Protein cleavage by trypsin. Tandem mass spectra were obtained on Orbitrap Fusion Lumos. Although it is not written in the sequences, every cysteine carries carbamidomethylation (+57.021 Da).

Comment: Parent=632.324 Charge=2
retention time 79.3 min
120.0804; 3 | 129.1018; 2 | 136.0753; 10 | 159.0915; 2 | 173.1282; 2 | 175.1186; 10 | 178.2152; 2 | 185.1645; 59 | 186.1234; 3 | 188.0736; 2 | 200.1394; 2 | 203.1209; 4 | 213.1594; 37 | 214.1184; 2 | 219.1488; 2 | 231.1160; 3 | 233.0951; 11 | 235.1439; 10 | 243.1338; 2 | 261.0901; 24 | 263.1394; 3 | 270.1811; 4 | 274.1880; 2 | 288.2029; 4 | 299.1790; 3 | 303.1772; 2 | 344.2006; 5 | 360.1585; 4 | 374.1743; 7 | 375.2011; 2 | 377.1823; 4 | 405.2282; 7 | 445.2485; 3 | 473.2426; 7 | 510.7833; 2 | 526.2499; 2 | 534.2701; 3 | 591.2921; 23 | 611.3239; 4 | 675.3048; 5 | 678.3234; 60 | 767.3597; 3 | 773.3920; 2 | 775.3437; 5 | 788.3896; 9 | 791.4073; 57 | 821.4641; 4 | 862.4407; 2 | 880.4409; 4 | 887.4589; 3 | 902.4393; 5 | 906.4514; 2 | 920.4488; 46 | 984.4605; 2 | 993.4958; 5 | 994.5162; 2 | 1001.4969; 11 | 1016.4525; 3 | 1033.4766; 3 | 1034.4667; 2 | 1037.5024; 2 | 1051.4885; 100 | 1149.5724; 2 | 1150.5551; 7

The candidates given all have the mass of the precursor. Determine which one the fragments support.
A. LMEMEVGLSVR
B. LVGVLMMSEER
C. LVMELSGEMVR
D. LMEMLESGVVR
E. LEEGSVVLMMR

(C)
Matched b and y ion counts: 4 for A, 6 for B, 14 for C, 4 for D and 3 for E.

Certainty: very strong
Fragment assignments:
- y1, 175.1186
- a2, 185.1645
- int VM-CO, 203.1209
- b2, 213.1594
- int VM, 231.1160
- int ME-CO, 233.0951
- int EL, 243.1338
- int ME, 261.0901
- y2, 274.1880
- b3, 344.2006
- int VME, 360.1585
- int MEL, 374.1743
- y3, 405.2282
- a4, 445.2485
- b4, 473.2426
- y9^2+, 526.2499
- y4, 534.2701
- y5, 591.2921
- y6, 678.3234
- y7-H2O, 773.3920
- y7, 791.4073
- y8-H2O, 902.4393
- y8, 920.4488
- y9-H2O, 1033.4766
- y9-NH3, 1034.4667
- y9, 1051.4885
- y10, 1150.5551